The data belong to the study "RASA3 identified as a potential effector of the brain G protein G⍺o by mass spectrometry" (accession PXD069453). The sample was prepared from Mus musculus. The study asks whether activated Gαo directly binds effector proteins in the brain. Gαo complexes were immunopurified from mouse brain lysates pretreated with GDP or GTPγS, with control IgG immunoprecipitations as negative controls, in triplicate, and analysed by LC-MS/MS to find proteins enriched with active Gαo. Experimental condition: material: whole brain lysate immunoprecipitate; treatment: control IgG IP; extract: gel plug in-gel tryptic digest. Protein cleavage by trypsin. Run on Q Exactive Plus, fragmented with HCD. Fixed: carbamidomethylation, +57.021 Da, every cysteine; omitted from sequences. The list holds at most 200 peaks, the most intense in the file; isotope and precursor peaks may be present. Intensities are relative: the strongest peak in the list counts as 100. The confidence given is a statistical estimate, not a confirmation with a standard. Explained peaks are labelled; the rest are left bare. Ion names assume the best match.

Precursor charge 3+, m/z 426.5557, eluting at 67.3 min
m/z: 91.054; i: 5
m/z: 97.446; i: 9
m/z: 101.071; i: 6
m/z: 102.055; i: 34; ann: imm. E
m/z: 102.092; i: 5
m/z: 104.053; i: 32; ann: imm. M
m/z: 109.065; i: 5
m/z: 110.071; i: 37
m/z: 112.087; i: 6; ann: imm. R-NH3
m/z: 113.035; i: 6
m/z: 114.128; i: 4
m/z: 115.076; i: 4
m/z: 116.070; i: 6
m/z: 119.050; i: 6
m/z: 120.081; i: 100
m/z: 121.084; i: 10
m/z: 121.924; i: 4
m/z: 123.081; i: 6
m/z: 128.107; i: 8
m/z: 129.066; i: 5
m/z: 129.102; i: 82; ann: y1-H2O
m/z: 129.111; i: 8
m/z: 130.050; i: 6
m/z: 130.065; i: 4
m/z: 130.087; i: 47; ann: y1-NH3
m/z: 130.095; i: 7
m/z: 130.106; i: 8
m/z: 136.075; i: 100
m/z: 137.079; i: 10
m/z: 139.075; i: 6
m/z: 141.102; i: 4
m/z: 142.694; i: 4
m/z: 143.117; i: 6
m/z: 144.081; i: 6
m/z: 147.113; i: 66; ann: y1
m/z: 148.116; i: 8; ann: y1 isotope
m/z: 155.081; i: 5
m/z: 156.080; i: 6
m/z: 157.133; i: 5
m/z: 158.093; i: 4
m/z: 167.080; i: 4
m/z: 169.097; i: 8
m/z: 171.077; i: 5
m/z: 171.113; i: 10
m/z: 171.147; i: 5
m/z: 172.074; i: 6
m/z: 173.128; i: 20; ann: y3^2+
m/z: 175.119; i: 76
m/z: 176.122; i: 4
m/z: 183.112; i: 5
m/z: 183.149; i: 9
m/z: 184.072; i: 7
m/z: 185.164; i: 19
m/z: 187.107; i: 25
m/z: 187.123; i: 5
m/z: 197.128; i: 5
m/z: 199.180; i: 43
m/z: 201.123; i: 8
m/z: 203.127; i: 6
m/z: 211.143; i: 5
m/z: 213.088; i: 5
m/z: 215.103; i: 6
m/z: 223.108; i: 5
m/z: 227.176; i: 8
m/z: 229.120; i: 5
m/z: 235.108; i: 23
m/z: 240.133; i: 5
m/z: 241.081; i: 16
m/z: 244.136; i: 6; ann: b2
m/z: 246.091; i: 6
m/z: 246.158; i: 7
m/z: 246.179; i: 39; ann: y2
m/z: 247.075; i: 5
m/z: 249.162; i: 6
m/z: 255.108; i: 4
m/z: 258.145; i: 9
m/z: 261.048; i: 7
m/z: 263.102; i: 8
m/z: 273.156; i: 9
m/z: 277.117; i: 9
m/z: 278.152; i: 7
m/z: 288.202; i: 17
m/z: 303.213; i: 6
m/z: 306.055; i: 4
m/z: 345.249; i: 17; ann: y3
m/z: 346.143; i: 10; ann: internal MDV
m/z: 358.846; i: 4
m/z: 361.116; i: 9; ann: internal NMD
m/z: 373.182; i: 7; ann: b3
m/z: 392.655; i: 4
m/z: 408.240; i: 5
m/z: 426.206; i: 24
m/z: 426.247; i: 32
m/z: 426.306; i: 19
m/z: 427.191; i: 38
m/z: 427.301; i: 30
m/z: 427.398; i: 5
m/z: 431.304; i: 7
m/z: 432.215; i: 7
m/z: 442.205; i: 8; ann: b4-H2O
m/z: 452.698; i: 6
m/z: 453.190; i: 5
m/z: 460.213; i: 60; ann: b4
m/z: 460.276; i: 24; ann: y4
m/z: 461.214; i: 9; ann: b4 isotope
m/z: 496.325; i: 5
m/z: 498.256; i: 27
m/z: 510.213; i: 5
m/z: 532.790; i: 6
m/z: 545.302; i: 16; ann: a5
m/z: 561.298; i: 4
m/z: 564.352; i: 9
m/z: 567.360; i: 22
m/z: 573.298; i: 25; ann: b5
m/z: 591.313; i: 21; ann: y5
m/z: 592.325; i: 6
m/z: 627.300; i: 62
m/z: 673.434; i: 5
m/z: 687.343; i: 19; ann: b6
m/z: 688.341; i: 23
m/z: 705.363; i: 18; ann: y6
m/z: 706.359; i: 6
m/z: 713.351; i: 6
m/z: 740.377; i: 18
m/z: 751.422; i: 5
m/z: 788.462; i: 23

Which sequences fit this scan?
SRESLNMDVVK [0.99]

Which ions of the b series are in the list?
b2, b3, b4, b5 and b6.

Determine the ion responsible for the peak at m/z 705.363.
Peak m/z 705.363 -> y6: the last 6 residues (NMDVVK), charge 1+.